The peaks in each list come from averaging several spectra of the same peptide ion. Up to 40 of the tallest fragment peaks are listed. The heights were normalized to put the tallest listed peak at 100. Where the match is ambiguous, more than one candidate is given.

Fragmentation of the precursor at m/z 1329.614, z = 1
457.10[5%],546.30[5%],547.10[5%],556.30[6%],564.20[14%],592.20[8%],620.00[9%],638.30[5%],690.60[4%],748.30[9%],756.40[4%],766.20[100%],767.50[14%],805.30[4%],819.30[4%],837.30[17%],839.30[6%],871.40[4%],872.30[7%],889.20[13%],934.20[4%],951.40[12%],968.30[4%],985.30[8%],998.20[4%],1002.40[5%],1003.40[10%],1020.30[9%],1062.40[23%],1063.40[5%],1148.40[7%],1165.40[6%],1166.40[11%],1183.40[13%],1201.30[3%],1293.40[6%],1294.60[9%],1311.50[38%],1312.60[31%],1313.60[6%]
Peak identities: 766.20 is y6; 837.30 is y7 +A; 951.40 is y8 +N; 1166.40 is y10 +SQ; 564.20 is b5; 889.20 is b8 +PLD; 1020.30 is b9 +M; 1183.40 is b10 +Y; 748.30 is y6-H2O; 1062.40 is y9-NH3; 1002.40 is b9-H2O; 1165.40 is b10-H2O; 1311.50 is precursor-H2O; 1063.40 is y9-NH3 13C
What it could be:
1. YSQNAPLDMYK 99%
Chemical formula: C59H88N14O19S
Theoretical neutral mass: 1328.6071 Da
Matched intensity: 61%
Taxon: Escherichia coli

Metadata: Species of origin: Escherichia coli. Peptide fragmentation: CID. Fragments were measured at unit resolution, so match them within 0.5 m/z.